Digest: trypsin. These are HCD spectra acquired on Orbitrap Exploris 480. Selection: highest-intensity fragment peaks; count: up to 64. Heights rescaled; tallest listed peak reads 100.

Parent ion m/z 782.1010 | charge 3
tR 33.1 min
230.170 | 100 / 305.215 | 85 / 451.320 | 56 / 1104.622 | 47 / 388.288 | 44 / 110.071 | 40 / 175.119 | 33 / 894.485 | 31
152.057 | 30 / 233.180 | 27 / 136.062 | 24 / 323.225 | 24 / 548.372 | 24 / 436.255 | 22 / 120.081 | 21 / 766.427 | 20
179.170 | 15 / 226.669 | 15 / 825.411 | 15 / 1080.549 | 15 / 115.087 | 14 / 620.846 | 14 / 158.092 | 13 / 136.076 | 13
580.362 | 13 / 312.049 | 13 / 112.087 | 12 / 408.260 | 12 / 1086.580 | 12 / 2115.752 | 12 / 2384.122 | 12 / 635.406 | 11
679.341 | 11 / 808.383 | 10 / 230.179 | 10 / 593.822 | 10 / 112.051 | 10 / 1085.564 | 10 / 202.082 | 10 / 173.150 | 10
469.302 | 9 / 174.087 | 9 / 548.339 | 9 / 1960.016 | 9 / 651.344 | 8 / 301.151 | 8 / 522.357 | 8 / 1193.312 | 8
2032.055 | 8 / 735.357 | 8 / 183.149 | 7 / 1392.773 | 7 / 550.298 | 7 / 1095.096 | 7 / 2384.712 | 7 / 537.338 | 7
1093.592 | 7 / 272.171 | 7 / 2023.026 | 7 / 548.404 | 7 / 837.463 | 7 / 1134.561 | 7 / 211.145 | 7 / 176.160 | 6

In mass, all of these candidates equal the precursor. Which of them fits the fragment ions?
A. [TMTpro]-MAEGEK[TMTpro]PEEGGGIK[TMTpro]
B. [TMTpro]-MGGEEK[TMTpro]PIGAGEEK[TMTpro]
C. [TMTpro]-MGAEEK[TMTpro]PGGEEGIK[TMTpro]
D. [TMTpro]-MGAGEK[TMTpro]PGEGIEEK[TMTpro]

B
A count of matched b and y ions gives 2 for A, 11 for B, 2 for C and 3 for D.

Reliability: very strong
Marked peaks:
m/z 305.215: intact tag
m/z 408.260: a1
m/z 436.255: b1
m/z 451.320: y1
m/z 550.298: b3
m/z 580.362: y2
m/z 620.846: b6++
m/z 651.344: a4
m/z 679.341: b4
m/z 766.427: y4
m/z 808.383: b5
m/z 837.463: y5
m/z 894.485: y6
m/z 1104.622: y8